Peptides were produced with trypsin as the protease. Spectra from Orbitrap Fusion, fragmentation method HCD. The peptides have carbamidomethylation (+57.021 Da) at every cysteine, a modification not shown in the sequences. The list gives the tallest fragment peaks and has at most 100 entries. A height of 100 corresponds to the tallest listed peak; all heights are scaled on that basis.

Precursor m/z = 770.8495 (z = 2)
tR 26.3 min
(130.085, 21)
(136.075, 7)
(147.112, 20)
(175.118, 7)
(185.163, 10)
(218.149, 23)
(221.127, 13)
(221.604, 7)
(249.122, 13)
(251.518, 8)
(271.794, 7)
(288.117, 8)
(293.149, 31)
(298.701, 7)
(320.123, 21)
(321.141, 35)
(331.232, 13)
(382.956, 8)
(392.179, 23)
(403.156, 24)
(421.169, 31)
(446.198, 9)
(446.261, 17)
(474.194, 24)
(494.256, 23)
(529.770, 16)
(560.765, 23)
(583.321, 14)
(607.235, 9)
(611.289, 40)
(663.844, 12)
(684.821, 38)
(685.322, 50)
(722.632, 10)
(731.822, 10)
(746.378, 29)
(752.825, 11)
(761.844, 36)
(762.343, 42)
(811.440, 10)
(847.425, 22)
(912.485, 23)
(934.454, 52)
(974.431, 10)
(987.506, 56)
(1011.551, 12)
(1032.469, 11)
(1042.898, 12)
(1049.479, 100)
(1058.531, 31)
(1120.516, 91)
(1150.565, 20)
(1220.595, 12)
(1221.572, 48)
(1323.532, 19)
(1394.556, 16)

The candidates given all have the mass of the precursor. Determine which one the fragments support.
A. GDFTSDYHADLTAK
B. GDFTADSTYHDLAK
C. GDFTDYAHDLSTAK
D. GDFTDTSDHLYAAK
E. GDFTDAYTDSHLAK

The answer is B. For the b and y ions, the match counts are 10 for A, 18 for B, 10 for C, 10 for D and 13 for E.

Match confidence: 0.99
Marked peaks: 130.085 y1-NH3; 136.075 Imm-Y; 147.112 y1; 218.149 y2; 221.127 internal FT-CO; 249.122 internal FT; 288.117 internal TAD; 320.123 b3; 331.232 y3; 403.156 b4-H2O; 421.169 b4; 446.261 y4; 474.194 b5-H2O; 560.765 y10^2; 583.321 y5; 607.235 b6; 611.289 y11^2; 684.821 y12^2; 685.322 y12^2 M+1; 746.378 y6; 761.844 p-H2O^2; 762.343 p-NH3^2; 847.425 y7; 934.454 y8; 1032.469 y9-NH3; 1049.479 y9; 1120.516 y10; 1221.572 y11; 1323.532 b12; 1394.556 b13